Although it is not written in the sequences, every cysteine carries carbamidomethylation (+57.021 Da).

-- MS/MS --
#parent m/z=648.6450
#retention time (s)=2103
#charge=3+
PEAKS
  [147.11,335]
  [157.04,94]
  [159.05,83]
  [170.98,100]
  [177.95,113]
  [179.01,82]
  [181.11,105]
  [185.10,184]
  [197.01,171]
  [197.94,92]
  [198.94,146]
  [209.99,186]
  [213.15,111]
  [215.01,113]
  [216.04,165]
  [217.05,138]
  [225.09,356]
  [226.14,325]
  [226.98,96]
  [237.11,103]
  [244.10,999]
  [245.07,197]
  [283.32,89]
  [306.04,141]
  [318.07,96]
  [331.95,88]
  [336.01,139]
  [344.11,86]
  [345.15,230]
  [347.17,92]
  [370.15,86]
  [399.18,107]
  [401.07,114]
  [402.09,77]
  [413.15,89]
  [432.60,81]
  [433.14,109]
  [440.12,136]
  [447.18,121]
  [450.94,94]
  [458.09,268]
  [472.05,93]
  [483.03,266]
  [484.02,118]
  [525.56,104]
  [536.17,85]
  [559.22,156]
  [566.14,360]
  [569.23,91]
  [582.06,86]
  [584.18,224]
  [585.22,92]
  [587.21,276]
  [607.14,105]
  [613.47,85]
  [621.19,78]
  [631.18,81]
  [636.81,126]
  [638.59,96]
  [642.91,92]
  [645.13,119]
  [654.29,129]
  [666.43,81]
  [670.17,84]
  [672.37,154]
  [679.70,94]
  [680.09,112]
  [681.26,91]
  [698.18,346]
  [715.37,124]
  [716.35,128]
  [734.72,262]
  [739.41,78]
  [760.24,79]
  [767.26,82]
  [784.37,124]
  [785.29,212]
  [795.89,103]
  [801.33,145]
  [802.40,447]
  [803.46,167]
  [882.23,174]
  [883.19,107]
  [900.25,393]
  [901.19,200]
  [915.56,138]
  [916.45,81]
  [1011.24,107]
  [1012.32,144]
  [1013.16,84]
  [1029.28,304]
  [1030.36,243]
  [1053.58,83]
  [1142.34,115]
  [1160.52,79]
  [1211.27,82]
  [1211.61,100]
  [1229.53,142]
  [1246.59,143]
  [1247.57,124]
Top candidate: HSEETNSDELSKELTPK (prob. 0.99)
Mods: none
Chemical formula: C80H130N22O34
Precursor error: +0.6 ppm
Intensity explained: 51%
Bond coverage: 14 of 16
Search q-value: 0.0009
Observed mass: 1942.913 Da
Fragment annotation:
147.11 → y(1)
197.01 → a(2)
225.09 → b(2)
244.10 → y(2)
345.15 → y(3)
458.09 → y(4) or y(8) 2+
483.03 → b(4)
484.02 → b(4) 13C
566.14 → b(5)-H2O
569.23 → y(5)-H2O
584.18 → b(5)
585.22 → b(5) 13C
587.21 → y(5)
642.91 → parent-H2O 3+
670.17 → a(6) or b(12)-H2O 2+
698.18 → b(6)
715.37 → y(6)
767.26 → b(7)-H2O
784.37 → y(7)-H2O
785.29 → b(7)
795.89 → y(14) 2+
802.40 → y(7)
803.46 → y(7) 13C
882.23 → b(8)-H2O
883.19 → b(8)-H2O 13C
900.25 → b(8)
901.19 → b(8) 13C
915.56 → y(8)
916.45 → y(8) 13C
1029.28 → b(9)
1030.36 → b(9) 13C
1142.34 → b(10)
1229.53 → y(11)-NH3 or b(11)
1246.59 → y(11)
1247.57 → y(11) 13C

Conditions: Digestion: trypsin. The fragments were produced by HCD. Expect fragment mass errors of up to 0.5 m/z.